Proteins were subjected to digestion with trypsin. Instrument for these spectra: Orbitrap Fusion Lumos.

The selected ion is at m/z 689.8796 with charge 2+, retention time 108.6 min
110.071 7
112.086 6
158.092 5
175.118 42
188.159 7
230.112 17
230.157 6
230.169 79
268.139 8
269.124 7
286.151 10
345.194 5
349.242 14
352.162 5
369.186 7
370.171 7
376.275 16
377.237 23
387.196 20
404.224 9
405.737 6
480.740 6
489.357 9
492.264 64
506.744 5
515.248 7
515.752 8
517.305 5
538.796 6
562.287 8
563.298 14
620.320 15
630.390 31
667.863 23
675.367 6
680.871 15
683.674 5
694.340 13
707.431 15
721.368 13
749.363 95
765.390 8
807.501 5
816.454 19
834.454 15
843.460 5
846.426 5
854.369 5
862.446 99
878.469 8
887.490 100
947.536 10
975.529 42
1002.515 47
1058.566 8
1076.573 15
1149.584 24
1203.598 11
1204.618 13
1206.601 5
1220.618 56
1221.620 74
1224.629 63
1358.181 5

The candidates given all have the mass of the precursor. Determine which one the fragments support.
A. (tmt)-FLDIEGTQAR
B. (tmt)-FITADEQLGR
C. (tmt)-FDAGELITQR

The answer is C.

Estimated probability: 99%
Ion assignments: 112.086 immonium R-NH3, 158.092 y1-NH3, 175.118 y1, 230.112 internal-TQ, 230.169 cleaved tag, 286.151 y2-NH3, 349.242 a1, 377.237 b1, 387.196 y3-NH3, 404.224 y3, 492.264 b2, 517.305 y4, 563.298 b3, 620.320 b4, 630.390 y5, 680.871 parent-H2O++, 721.368 a5, 749.363 b5, 816.454 y7, 834.454 a6, 862.446 b6, 887.490 y8, 947.536 a7, 975.529 b7, 1002.515 y9, 1058.566 b8-H2O, 1076.573 b8